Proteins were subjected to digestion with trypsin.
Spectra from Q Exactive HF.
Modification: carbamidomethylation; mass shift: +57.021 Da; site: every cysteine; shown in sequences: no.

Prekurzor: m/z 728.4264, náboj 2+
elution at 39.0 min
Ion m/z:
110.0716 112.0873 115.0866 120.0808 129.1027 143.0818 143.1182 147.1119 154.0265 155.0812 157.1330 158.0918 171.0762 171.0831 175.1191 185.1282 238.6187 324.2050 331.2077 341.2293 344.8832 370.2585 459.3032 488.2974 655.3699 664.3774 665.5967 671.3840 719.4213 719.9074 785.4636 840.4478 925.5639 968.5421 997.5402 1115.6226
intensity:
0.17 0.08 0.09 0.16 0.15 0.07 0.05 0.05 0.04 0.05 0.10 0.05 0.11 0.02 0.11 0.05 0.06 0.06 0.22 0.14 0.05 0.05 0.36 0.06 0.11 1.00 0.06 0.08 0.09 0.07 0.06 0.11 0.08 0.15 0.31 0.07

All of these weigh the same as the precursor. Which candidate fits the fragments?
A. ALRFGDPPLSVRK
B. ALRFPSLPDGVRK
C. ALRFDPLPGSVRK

Answer: B, ALRFPSLPDGVRK. Matches among the b and y ions: 7 for A, 11 for B and 7 for C.

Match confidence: confident, 99%
Assignments:
* 459.3032 = y4+
* 997.5402 = b9+
* 120.0808 = imm(F)
* 968.5421 = y9+
* 129.1027 = y1-H2O+
* 341.2293 = b3+
* 655.3699 = b12++
* 157.1330 = a2+
* 719.4213 = parent-H2O++
* 671.3840 = y6+
* 112.0873 = imm(R-NH3)
* 1115.6226 = y10+
* 719.9074 = parent-NH3++
* 488.2974 = b4+
* 785.4636 = b7+
* 324.2050 = b3-NH3+
* 185.1282 = b2+
* 147.1119 = y1+